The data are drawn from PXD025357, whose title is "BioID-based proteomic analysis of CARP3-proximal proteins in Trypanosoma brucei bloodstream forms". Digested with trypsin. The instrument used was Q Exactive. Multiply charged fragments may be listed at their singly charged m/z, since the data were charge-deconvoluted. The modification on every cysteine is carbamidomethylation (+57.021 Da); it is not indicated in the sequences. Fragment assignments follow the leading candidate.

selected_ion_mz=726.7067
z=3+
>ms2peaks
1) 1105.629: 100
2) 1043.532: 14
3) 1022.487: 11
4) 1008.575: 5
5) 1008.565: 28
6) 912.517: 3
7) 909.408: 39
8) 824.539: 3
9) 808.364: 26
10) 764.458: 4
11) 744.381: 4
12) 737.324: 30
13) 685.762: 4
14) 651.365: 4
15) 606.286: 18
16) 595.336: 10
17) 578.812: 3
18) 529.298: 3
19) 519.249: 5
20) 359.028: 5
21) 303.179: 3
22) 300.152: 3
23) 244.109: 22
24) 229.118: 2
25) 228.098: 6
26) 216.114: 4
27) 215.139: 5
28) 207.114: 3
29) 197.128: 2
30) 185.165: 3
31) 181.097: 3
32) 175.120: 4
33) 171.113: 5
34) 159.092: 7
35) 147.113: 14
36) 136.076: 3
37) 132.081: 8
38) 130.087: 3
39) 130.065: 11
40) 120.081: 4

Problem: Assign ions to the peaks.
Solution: y1 +R = 175.120, y2 +Q = 303.179, y4 +SE = 519.249, y5 +S = 606.286, y6 +M = 737.324, y7 +A = 808.364, y8 +T = 909.408, y9 +L = 1022.487, b2 +LT = 215.139, b5 +SQV = 529.298, b8 +GSA = 744.381, b11 +IDA = 1043.532, b2-18 = 197.128

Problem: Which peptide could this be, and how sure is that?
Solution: LTSQVGSAIDALLTAMSSEQR 0.99

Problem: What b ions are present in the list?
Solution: b2, b5, b8 and b11.

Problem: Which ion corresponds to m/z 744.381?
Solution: It is b8 at m/z 744.381: the first 8 residues (LTSQVGSA), charge 1+.

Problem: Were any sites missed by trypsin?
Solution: Count: 0.